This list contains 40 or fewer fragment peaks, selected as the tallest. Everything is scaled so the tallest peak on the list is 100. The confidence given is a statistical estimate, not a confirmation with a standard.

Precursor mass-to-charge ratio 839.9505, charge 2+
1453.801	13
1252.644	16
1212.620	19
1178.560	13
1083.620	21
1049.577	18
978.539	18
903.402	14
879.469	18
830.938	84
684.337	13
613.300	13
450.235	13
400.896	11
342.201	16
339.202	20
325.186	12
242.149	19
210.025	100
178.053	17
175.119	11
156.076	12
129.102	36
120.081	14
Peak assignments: 175.119 = y1 +R; 879.469 = y8; 978.539 = y9 +V; 1049.577 = y10 +A; 1212.620 = y11 +Y; 1453.801 = y13 +LQ; 339.202 = b3 +QPL; 450.235 = b4-NH3; 613.300 = b5-NH3; 684.337 = b6-NH3; 830.938 = parent-H2O^2; 242.149 = internal-LQ; 120.081 = immonium F
Best match: QPLQYAVAAFTGKER [high, 99%]
Modified residues: none
Formula: C76H119N21O22
Theoretical neutral mass: 1677.8839 Da
Share of listed intensity explained: 50%
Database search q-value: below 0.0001
From protein: Probable aminotransferase (PA2531, Q9I0V2)
Protein positions: 102-116
Taxon: Pseudomonas aeruginosa
Neutral mass: 1677.886 Da
Order taken from the database: Q1-P2, A8-E14

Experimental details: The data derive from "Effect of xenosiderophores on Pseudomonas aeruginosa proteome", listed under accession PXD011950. Species sampled: Pseudomonas aeruginosa PAO1. Cells lysed by sonication; protein precipitated with ammonium acetate in methanol, reduced, alkylated and digested with trypsin; nanoLC-MS/MS on an EASY-nLC 1000 with a Q Exactive Plus, label-free shotgun proteomics. Sample details: strain: PAO1; material: cell lysate; medium: iron-starvation medium. Proteins were cut into peptides with trypsin.